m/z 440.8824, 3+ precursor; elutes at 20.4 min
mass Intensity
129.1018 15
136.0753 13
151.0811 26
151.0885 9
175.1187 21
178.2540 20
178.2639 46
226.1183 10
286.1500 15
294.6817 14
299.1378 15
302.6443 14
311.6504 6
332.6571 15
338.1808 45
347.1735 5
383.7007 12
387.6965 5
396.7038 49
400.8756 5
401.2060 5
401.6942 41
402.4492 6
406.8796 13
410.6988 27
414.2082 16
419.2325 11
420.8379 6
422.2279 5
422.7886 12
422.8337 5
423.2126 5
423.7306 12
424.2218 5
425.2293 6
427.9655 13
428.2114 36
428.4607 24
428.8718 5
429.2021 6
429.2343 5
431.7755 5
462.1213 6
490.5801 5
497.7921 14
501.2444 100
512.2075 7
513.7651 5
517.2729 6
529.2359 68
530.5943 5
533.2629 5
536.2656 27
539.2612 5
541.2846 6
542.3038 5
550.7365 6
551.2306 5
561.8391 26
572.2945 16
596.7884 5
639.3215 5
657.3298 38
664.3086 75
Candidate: REQDKYYYR
Posterior probability: 99%
Alternatives: -
Modified residues: none; Elemental formula: C59H85N17O18; Explained intensity: 50%; Bond coverage: 7 of 8; Protein match: 6-phosphofructo-2-kinase/fructose-2,6-bisphosphatase 3 (PFKFB3, Q16875); Position in protein: 348-356; Protein's organism: Homo sapiens; Measured neutral mass: 1319.625 Da
Annotated peaks: 136.0753 -> imm. Y | 175.1187 -> y1+ | 286.1500 -> b2+ | 332.6571 -> y4++ | 338.1808 -> y2+ | 396.7038 -> y5++ | 401.6942 -> b6-H2O++ | 410.6988 -> b6++ | 414.2082 -> b3+ | 501.2444 -> y3+ | 512.2075 -> b4-NH3+ | 529.2359 -> b4+ | 639.3215 -> b5-H2O+ | 657.3298 -> b5+ | 664.3086 -> y4+

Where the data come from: The sample material stems from Homo sapiens. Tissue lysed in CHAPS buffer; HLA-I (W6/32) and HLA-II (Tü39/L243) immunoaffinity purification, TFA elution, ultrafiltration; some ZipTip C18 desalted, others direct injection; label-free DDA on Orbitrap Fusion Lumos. Experimental condition: material: brain tumor tissue; clinical group: medulloblastoma; extract: HLA class I immunoprecipitation (W6/32). These are peptides measured without any protease digest. Instrument: Orbitrap Fusion Lumos; fragmentation: CID.